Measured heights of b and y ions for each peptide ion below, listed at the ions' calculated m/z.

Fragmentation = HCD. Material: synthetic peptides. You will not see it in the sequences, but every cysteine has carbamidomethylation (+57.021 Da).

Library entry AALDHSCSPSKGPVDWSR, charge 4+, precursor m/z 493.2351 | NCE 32
143.081 <32%> "b2"; 175.119 <11%> "y1"; 262.151 <9%> "y2"; 371.193 <2%> "b4"
376.865 <4%> "y10+++"; 380.193 <20%> "y6++"; 408.704 <9%> "y7++"; 448.230 <50%> "y3"
469.894 <19%> "b14+++"; 472.751 <17%> "y8++"; 516.267 <6%> "y9++"; 533.916 <49%> "y14+++"
563.257 <40%> "y4"; 564.793 <27%> "y10++"; 572.258 <30%> "y15+++"; 606.277 <2%> "b12++"
608.309 <14%> "y11++"; 609.953 <59%> "y16+++"; 633.632 <55%> "y17+++"; 662.326 <18%> "y5"
688.325 <19%> "y12++"; 731.841 <47%> "y13++"; 759.378 <47%> "y6"; 800.370 <18%> "y14++"
816.400 <100%> "y7"; 842.346 <2%> "b8"; 857.884 <13%> "y15++"; 944.495 <10%> "y8"
1031.527 <9%> "y9"; 1215.612 <2%> "y11"

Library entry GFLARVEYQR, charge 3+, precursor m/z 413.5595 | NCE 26
175.119 <3%> "y1"; 205.097 <6%> "b2"; 425.730 <2%> "y6++"; 461.249 <38%> "y7++"
466.241 <3%> "y3"; 517.791 <100%> "y8++"; 595.283 <1%> "y4"; 694.352 <2%> "y5"

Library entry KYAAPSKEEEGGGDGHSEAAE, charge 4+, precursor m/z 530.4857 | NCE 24
148.060 <48%> "y1"; 219.098 <9%> "y2"; 292.166 <1%> "b2"; 434.240 <3%> "b4"
502.756 <1%> "b9++"; 538.578 <1%> "b16+++"; 567.277 <2%> "b10++"; 567.589 <3%> "b17+++"
610.603 <23%> "b18+++"; 634.282 <100%> "b19+++"; 657.961 <87%> "b20+++"; 710.323 <2%> "b14++"
807.363 <1%> "b16++"

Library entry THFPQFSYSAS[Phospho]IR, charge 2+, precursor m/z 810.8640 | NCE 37
175.119 <15%> "y1"; 239.114 <100%> "b2"; 288.203 <11%> "y2"; 386.182 <48%> "b3"
1235.546 <3%> "y10"